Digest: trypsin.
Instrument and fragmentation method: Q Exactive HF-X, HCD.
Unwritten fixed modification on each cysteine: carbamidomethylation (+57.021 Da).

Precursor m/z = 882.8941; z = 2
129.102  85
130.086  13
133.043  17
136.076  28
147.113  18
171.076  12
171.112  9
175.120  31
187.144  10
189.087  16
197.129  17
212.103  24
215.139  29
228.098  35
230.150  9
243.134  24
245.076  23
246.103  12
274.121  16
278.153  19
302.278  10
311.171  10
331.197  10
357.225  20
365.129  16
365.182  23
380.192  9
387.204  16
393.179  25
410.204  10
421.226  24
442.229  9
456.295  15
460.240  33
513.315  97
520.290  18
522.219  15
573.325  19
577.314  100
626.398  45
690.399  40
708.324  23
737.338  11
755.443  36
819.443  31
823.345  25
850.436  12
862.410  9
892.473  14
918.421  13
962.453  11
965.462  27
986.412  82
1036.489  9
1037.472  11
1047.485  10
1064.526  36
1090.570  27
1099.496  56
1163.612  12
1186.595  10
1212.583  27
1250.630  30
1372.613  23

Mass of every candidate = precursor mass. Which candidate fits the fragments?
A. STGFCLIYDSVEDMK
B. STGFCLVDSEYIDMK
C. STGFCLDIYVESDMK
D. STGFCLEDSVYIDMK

Candidate A, STGFCLIYDSVEDMK. The b and y ion matches total 11 for A, 7 for B, 8 for C and 7 for D.

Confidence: firm
Fragment matches:
mz,ion
129.102,y1-H2O
130.086,y1-NH3
133.043,immonium C(cam)
136.076,immonium Y
147.113,y1
171.076,b2-H2O
189.087,b2
228.098,b3-H2O
278.153,y2
365.129,GFC internal
365.182,a4
387.204,CLI internal
393.179,b4
522.219,y4
708.324,y6
823.345,y7
986.412,y8
1099.496,y9
1212.583,y10
1372.613,b12